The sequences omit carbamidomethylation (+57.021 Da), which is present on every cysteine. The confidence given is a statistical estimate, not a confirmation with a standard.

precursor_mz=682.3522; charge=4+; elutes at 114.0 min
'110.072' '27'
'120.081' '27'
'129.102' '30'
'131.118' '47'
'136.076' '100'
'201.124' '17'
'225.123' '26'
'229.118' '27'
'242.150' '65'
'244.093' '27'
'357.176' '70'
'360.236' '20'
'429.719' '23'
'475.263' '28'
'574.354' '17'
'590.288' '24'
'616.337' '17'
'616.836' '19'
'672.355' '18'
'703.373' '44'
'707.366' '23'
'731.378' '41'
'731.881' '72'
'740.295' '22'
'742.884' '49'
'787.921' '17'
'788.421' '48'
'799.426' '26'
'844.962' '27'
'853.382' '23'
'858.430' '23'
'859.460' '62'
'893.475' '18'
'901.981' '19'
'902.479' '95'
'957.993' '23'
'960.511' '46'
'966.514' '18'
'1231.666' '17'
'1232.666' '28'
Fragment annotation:
- y7, 858.430
- y7^2, 429.719
- b11^2, 707.366
- b12^2, 742.884
- b13^2, 799.426
- y1-H2O, 129.102
- imm(H), 110.072
- imm(F), 120.081
Top hit: CLWR[+14.0157]PAFFLHAALPSSPQDQDKK
P(correct): 35%

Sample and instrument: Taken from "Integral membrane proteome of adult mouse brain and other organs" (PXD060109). Species of origin: Mus musculus. Label-free quantitative proteomics of integral membrane fractions from brain and other organs of adult wild-type mice, used to compare the abundance of calcium transport systems (PMCA, NCX, SERCA) across tissues. There is one run per tissue. Conditions of this sample: genotype: wild type; material: intestine; extract: integral membrane fraction (carbonate-extracted); time: adult. The protein sample was treated with trypsin for digestion.